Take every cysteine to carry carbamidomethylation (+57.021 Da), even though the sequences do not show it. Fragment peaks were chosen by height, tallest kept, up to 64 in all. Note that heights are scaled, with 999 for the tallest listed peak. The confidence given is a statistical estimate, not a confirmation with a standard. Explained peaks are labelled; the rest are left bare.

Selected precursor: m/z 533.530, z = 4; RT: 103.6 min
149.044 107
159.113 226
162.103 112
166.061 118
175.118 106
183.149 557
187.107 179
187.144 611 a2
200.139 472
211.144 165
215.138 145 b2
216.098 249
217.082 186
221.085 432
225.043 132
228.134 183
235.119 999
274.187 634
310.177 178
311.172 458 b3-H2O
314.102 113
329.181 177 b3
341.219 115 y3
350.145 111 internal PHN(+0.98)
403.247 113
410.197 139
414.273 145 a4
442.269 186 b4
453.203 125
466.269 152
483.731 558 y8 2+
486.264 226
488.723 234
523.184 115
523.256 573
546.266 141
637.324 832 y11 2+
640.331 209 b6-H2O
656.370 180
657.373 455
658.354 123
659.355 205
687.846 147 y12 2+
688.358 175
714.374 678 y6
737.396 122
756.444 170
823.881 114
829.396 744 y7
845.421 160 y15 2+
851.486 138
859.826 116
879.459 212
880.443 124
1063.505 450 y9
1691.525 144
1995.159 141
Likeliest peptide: ITNITDVTPIPHN(+0.98)GCRPPK
P(correct): 0.99
Close rivals: none close
Elemental formula: C92H151N27O29S
Cleavages seen: 10 of 18
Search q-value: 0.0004
Source protein: Small ribosomal subunit protein uS11 (rpsK, P0A7S1)
Location: 107-125
Measured neutral mass: 2130.091 Da
Stretches of unproven order: I1-T2, T5-V7, P9-I10, G14-R16, P17-K19

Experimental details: Species listed for the study: Escherichia coli and Bacillus subtilis subsp. subtilis 6051-HGW. Sample details: strain: K12; material: cells; medium: M9 minimal medium with glucose; treatment: glucose-2-13C labeling; dose: 0% 13C2 glucose (natural abundance). Digested with trypsin. The spectra come from Q Exactive Plus, and fragmentation was by HCD.